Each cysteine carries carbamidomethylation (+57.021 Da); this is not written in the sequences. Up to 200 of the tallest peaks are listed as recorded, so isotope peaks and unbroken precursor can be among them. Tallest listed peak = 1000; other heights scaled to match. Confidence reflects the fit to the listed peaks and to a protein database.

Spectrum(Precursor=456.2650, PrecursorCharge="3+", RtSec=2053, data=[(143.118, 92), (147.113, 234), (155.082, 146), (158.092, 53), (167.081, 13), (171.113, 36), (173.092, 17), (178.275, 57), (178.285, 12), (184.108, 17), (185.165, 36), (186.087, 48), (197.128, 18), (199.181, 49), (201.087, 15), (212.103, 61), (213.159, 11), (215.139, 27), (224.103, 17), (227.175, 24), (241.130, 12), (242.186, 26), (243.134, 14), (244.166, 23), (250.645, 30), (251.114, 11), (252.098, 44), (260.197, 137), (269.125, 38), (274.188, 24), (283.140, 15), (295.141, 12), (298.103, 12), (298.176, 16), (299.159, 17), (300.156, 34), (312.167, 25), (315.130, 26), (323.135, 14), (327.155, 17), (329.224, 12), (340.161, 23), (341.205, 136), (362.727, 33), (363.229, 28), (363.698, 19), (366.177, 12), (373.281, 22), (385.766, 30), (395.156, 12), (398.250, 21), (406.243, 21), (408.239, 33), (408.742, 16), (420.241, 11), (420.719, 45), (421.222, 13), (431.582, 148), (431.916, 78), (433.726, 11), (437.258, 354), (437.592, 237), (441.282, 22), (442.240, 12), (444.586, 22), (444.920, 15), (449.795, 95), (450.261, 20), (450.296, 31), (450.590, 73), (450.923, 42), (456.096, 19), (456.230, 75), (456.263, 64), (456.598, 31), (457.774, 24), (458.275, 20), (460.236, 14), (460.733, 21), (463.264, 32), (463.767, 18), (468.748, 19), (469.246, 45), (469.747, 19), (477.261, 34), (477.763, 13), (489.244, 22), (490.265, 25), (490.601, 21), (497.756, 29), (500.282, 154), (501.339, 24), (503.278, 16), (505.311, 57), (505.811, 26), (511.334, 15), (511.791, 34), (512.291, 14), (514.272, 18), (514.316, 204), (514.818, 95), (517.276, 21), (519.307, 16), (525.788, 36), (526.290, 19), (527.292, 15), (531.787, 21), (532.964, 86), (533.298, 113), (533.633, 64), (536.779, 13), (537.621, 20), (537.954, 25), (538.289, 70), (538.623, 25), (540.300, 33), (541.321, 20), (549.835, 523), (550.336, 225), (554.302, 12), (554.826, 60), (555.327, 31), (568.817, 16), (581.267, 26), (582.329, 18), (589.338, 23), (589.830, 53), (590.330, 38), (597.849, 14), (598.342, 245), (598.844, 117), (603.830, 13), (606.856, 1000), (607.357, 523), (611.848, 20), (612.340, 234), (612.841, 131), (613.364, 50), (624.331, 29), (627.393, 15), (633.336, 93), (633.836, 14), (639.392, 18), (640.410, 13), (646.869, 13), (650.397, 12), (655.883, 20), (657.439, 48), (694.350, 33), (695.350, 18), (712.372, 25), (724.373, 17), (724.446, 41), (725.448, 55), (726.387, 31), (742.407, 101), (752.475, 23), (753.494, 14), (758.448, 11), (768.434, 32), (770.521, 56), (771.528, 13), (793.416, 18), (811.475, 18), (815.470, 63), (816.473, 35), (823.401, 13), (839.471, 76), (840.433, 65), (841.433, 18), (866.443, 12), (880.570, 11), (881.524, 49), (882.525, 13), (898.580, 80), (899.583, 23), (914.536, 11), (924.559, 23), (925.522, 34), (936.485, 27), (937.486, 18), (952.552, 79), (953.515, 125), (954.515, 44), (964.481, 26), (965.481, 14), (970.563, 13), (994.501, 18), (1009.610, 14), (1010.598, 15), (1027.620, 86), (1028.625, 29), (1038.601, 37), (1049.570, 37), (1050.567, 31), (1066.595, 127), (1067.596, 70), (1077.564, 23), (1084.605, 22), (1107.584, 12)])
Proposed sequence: GPNAEQLRQLLK (prob. 0.99)
Modifications: none
Molecular formula: C59H103N19O18
Monoisotopic mass: 1365.7728 Da
Cleavages seen: 11 of 11
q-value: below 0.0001
From protein: Serine/threonine-protein phosphatase 6 regulatory subunit 1 (PPP6R1, Q9UPN7)
Position in protein: 481-492
Species: Homo sapiens
Stretches of unproven order: none
Assigned peaks:
m/z 147.113: y1
m/z 260.197: y2
m/z 373.281: y3
m/z 501.339: y4
m/z 657.439: y5
m/z 329.224: y5^2+
m/z 770.521: y6
m/z 385.766: y6^2+
m/z 898.580: y7
m/z 449.795: y7^2+
m/z 1027.620: y8
m/z 514.316: y8^2+
m/z 549.835: y9^2+
m/z 606.856: y10^2+
m/z 437.258: y11^3+
m/z 155.082: b2
m/z 269.125: b3
m/z 340.161: b4
m/z 866.443: b8
m/z 433.726: b8^2+
m/z 994.501: b9
m/z 497.756: b9^2+
m/z 1107.584: b10
m/z 554.302: b10^2+
m/z 242.186: y2-H2O
m/z 640.410: y5-NH3
m/z 753.494: y6-NH3
m/z 441.282: y7-NH3^2+
m/z 1009.610: y8-H2O
m/z 1010.598: y8-NH3
m/z 505.311: y8-H2O^2+
m/z 541.321: y9-NH3^2+
m/z 597.849: y10-H2O^2+
m/z 598.342: y10-NH3^2+
m/z 646.869: y11-NH3^2+
m/z 251.114: b3-H2O
m/z 252.098: b3-NH3
m/z 323.135: b4-NH3
m/z 489.244: b9-NH3^2+
m/z 241.130: a3
m/z 312.167: a4
m/z 450.261: parent-H2O^3+
m/z 450.590: parent-NH3^3+
m/z 456.263: parent^3+
m/z 158.092: internal NA-CO
m/z 173.092: internal AE-CO
m/z 184.108: internal PN-CO
m/z 186.087: internal NA
m/z 199.181: internal LL-CO
m/z 201.087: internal AE
m/z 212.103: internal PN
m/z 227.175: internal LL
m/z 283.140: internal PNA
m/z 315.130: internal NAE
m/z 398.250: internal QLR
m/z 511.334: internal LRQL
m/z 527.292: internal EQLR
m/z 437.592: y11^3+ iso1
m/z 450.296: y7^2+ iso1
m/z 450.923: parent-NH3^3+ iso1
m/z 456.598: parent^3+ iso1
m/z 505.811: y8-H2O^2+ iso1
m/z 514.818: y8^2+ iso1
m/z 550.336: y9^2+ iso1
m/z 598.844: y10-NH3^2+ iso1
m/z 607.357: y10^2+ iso1
m/z 771.528: y6 iso1
m/z 899.583: y7 iso1
m/z 1028.625: y8 iso1
Probable co-eluting peptide: SQIHDIVLVGGSTRIPK [z=4] - y2 244.166, b5 581.267, b6 694.350, y7 758.448, b7 793.416, y8 815.470, y9 914.536

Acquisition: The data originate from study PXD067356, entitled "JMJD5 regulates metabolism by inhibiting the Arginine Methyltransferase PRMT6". Species in the dataset: Homo sapiens and Mus musculus. Sample details: genotype: JMJD5 wild type. Proteins were subjected to digestion with trypsin. Fragmentation was carried out by HCD, with Orbitrap Fusion Lumos as the instrument.